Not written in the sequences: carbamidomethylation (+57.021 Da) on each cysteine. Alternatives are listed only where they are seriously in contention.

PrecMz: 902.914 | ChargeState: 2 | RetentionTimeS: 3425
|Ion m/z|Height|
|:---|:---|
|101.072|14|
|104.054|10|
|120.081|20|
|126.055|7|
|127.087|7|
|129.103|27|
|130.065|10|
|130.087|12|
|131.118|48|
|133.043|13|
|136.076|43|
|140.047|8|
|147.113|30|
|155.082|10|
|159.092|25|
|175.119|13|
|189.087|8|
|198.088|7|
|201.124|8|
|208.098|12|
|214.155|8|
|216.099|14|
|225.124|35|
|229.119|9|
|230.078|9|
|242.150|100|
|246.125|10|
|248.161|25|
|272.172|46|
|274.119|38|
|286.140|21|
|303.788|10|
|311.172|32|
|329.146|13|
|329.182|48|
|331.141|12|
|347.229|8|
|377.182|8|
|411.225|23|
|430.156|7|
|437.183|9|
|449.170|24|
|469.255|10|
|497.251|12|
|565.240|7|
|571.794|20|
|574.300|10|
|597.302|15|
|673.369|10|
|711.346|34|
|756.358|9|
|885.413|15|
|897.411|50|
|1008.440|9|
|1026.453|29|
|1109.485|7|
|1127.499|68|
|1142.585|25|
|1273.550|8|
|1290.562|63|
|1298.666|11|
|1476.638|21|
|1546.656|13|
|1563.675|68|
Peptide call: IQSWYTEGENWYTK
Certainty: high
Mods: none; Chemical formula: C84H113N19O26; Monoisotopic mass: 1803.8104 Da; Protein match: Dipeptidyl peptidase 3 (LOC116306260, A0A6P8IXL7); Position in protein: 496-509
Peaks accounted for: 147.11 [y1]; 248.16 [y2]; 411.23 [y3]; 597.30 [y4]; 711.35 [y5]; 897.41 [y7]; 1026.45 [y8]; 1127.50 [y9]; 1290.56 [y10]; 1476.64 [y11]; 1563.68 [y12]; 242.15 [b2]; 329.18 [b3]; 129.10 [y1-H2O]; 130.09 [y1-NH3]; 1008.44 [y8-H2O]; 1109.49 [y9-H2O]; 1546.66 [y12-NH3]; 225.12 [b2-NH3]; 311.17 [b3-H2O]; 497.25 [b4-H2O]; 214.16 [a2]; 198.09 [internal QS-H2O]; 216.10 [internal QS]; 246.13 [internal SW-CO]; 274.12 [internal SW]; 430.16 [internal EGEN]; 437.18 [internal SWY]; 565.24 [internal QSWY]; 101.07 [imm. Q]; 136.08 [imm. Y]; 159.09 [imm. W]

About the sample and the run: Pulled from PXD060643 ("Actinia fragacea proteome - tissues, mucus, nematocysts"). organism=Actinia fragacea. Experimental condition: extract: SDT buffer protein extract, trypsin digest. The peptides come from proteins digested with trypsin. The mass spectrometer used was Q Exactive HF, with HCD as the fragmentation method.